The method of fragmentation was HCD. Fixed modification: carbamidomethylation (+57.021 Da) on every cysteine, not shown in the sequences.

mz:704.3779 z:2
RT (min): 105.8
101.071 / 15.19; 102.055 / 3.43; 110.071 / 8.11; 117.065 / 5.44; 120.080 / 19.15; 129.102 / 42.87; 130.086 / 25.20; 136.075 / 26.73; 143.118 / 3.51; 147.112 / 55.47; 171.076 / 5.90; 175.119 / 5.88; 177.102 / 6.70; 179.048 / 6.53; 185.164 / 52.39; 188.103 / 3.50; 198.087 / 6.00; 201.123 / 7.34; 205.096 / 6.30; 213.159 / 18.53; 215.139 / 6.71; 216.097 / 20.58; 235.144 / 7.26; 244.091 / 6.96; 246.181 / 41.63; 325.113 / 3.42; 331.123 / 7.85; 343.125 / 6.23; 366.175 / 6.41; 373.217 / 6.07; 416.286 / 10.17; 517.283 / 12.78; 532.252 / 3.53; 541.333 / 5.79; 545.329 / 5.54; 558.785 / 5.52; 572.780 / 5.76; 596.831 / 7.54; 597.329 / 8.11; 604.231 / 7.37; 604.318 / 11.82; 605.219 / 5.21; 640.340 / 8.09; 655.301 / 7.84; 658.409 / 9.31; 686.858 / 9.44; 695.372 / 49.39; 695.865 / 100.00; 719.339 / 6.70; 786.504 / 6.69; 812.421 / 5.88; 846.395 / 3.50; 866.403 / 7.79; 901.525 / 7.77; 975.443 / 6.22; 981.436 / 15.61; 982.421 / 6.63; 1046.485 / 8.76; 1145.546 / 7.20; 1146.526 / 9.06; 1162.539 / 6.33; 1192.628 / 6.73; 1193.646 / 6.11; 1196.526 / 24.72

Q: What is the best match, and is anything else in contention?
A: QSGSFDKLEAVVK (very strong)

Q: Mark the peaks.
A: 695.865 -> p-NH3^2, 147.112 -> y1, 695.372 -> p-H2O^2, 129.102 -> y1-H2O, 246.181 -> y2, 130.086 -> y1-NH3, 216.097 -> b2, 120.080 -> imm F, 101.071 -> a1, 416.286 -> y4, 658.409 -> y6, 1046.485 -> b10-NH3, 597.329 -> y11^2 isotope, 640.340 -> y12^2, 901.525 -> y8, 596.831 -> y11^2, 604.231 -> b6-H2O, 1145.546 -> b11-NH3, 786.504 -> y7, 343.125 -> b4-NH3, 975.443 -> b9-NH3, 198.087 -> b2-H2O, 572.780 -> b11-H2O^2, 545.329 -> y5, 605.219 -> b6-NH3, 532.252 -> b10^2, 188.103 -> a2, 846.395 -> b8-NH3, 102.055 -> imm E

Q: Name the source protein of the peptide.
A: Replication factor C subunit 4 (RFC4, P35249), residues 282 to 294.

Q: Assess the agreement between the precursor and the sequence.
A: The m/z calculates to 704.3775, so the error is +0.5 ppm.

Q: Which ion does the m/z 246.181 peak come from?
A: m/z 246.181 is identified as y2, representing the last 2 residues (VK), charge 1+.

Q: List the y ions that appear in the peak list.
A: y1, y2, y4, y5, y6, y7, y8, y11 and y12.